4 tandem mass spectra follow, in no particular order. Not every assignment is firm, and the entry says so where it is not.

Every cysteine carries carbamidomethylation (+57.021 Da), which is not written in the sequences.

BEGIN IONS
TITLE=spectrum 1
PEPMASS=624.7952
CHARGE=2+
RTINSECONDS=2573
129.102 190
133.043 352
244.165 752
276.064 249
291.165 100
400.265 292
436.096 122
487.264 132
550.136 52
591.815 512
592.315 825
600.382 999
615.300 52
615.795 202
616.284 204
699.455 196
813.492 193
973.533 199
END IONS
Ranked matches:
1. CDCNVSIRPK	99%
Error: +0.6 ppm
Annotation: y5 at 600.382, y2 at 244.165, a1 at 133.043, y3 at 400.265, b2 at 276.064, precursor-NH3++ at 616.284, precursor-H2O++ at 615.795, y8 at 973.533, y6 at 699.455, y7 at 813.492, y1-H2O at 129.102, y8++ at 487.264, b3 at 436.096, b4 at 550.136

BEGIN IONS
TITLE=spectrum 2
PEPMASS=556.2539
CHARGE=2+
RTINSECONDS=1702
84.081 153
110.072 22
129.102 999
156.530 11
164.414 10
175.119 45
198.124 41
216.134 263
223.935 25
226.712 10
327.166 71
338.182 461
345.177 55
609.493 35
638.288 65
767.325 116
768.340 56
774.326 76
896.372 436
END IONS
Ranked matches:
1. SKEEANDYR	99%
Error: -0.8 ppm
Annotation: y2 at 338.182, y7 at 896.372, b2 at 216.134, imm(K-NH3) at 84.081, y6 at 767.325, b7 at 774.326, b3-H2O at 327.166, y5 at 638.288, b3 at 345.177, y1 at 175.119, b2-H2O at 198.124

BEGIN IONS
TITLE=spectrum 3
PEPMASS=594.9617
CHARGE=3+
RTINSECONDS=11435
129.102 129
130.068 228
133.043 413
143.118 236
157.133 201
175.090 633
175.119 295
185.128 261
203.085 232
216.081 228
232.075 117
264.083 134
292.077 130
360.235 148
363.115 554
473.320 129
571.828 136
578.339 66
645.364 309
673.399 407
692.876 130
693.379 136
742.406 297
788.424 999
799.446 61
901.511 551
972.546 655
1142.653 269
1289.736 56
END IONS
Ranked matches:
1. MACMFGLAIDAEIGKR	99%
Error: +0.3 ppm
Annotation: y7 at 788.424, y9 at 972.546, a2 at 175.090, b3 at 363.115, y8 at 901.511, imm(C(cam)) at 133.043, y6 at 673.399, y12++ at 645.364, y1 at 175.119, y11 at 1142.653, internal LA at 185.128, b2 at 203.085, internal LA-CO at 157.133, y3 at 360.235, y11++ at 571.828, internal CM-CO at 264.083, internal CM at 292.077, y4 at 473.320, internal AC at 232.075

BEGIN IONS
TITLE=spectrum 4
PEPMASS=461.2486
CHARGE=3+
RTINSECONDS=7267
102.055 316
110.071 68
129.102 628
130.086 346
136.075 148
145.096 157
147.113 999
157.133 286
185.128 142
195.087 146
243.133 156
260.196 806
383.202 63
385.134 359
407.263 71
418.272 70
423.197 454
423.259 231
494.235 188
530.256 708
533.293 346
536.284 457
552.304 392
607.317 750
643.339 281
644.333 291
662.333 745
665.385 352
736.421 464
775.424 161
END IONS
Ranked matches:
1. GHLDIALEDGTIK	50%
2. GHLDIALEDGTLK	50%
I/L variants: identical fragment masses.
Annotation, taking the likeliest candidate: y1 at 147.113, y2 at 260.196, b6 at 607.317, y6 at 662.333, y1-H2O at 129.102, b5 at 536.284, b4 at 423.197, y1-NH3 at 130.086, y5 at 533.293, imm(E) at 102.055, y6-H2O at 644.333, internal IA-CO at 157.133, y7 at 775.424, internal LE at 243.133, b2 at 195.087, internal IA at 185.128, y4 at 418.272, imm(H) at 110.071

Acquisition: The sample was prepared from Pseudomonas putida KT2440. The study asks how loss of the tRNA pseudouridine synthases TruA or RluA changes the proteome of Pseudomonas putida, in relation to an elevated mutation frequency. Wild-type, truA deletion and rluA deletion strains were grown in three independent cultures each to mid-log phase and compared by label-free whole-cell proteomics. For digestion, trypsin was used. The instrument was LTQ Orbitrap XL.